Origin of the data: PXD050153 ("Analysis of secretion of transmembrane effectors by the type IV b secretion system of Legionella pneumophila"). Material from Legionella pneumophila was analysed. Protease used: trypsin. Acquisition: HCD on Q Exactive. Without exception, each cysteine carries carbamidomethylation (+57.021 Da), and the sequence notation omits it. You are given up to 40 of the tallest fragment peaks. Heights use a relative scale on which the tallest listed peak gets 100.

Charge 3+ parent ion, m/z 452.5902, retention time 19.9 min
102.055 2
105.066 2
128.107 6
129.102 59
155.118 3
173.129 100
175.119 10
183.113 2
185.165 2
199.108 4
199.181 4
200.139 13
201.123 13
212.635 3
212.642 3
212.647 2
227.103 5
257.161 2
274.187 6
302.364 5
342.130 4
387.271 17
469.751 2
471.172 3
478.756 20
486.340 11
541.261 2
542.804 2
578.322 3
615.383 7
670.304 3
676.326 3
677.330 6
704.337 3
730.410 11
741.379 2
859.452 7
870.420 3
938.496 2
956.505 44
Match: SIAKPEDEVLVR
Confidence: 99%
Modifications: none
Chemical formula: C59H102N16O20
Calculated mass: 1354.7456 Da
Mass error: +2.3 ppm
Measured neutral mass: 1354.749 Da
Assignments:
m/z 175.119: y1 +R
m/z 274.187: y2 +V
m/z 387.271: y3 +L
m/z 486.340: y4 +V
m/z 615.383: y5 +E
m/z 730.410: y6 +D
m/z 859.452: y7 +E
m/z 956.505: y8 +P
m/z 478.756: y8++
m/z 542.804: y9++ +K
m/z 578.322: y10++ +A
m/z 201.123: b2 +SI
m/z 741.379: b7
m/z 870.420: b8 +E
m/z 257.161: y2-NH3
m/z 938.496: y8-H2O
m/z 469.751: y8-H2O++
m/z 183.113: b2-H2O
m/z 173.129: a2
m/z 199.108: int(PE-CO)
m/z 200.139: int(AK)
m/z 227.103: int(PE)
m/z 342.130: int(PED)
m/z 471.172: int(PEDE)
m/z 102.055: E immonium